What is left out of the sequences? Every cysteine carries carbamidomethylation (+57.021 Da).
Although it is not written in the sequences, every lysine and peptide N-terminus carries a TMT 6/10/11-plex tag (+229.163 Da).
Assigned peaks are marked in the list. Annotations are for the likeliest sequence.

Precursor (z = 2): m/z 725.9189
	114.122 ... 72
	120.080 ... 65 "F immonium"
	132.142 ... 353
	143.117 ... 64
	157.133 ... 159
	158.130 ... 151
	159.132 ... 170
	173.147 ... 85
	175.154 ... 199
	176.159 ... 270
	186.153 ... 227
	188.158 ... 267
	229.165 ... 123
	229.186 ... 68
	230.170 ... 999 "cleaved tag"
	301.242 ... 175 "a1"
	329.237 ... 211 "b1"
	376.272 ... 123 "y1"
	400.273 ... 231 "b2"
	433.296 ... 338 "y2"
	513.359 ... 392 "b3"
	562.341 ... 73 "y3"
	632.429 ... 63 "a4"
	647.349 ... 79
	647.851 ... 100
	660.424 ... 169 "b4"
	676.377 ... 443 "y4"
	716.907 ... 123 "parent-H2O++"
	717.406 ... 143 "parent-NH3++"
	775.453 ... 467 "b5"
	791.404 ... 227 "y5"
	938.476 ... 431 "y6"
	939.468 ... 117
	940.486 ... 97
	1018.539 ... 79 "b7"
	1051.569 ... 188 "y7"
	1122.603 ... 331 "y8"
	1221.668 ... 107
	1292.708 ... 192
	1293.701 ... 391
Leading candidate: VALFDNEGK
ID confidence: 99%
Could also be: none
Precursor error: -0.1 ppm | Explained intensity: 62% | Observed mass: 1449.823 Da | Stretches of unproven order: none

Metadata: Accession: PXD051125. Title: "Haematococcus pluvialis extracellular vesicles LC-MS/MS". The sample: organism: Haematococcus pluvialis; material: extracellular vesicles from culture medium; treatment: high light (350 µmol/m2/s) and sodium acetate (45 mM) stress; extract: exosome protein extraction kit, tryptic peptides; method: TMT labelling, HPLC fractionation, LC-MS/MS. Digestion was done with trypsin.